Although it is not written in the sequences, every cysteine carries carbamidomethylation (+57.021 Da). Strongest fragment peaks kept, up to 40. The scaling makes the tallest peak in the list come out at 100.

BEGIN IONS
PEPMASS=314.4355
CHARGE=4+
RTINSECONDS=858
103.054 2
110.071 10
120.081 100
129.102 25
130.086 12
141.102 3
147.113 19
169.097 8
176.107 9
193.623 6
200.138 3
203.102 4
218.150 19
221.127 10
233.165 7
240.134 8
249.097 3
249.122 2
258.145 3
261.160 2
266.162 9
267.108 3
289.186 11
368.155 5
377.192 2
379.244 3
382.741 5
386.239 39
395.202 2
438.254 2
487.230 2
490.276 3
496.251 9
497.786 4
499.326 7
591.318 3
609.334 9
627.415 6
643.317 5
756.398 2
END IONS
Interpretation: LFTEHKIPAAK [secure, 99%]
PTMs: none | Monoisotopic mass: 1253.7132 Da | Backbone bonds with an ion: 8 of 10 | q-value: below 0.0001 | Organism: Sordaria macrospora | Order not shown by the fragments: L1-F2, T3-E4
Peak assignments:
147.11,y1 +K
218.15,y2 +A
289.19,y3 +A
386.24,y4 +P
193.62,y4++
499.33,y5 +I
627.42,y6 +K
382.74,y7++ +H
497.79,y9++ +TE
261.16,b2 +LF
756.40,b6
129.10,y1-H2O
130.09,y1-NH3
200.14,y2-H2O
438.25,y8-H2O++
233.17,a2
141.10,int(PA-CO)
169.10,int(PA)
221.13,int(FT-CO)
240.13,int(PAA)
249.10,int(EH-H2O)
249.12,int(FT)
266.16,int(HK)
267.11,int(EH)
368.16,int(TEH)
377.19,int(EHK-H2O)
379.24,int(HKI)
395.20,int(EHK)
496.25,int(TEHK)
110.07,imm H
120.08,imm F

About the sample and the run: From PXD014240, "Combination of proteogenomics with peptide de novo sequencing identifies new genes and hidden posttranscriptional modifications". Species sampled: Sordaria macrospora. Digestion of the proteins employed trypsin.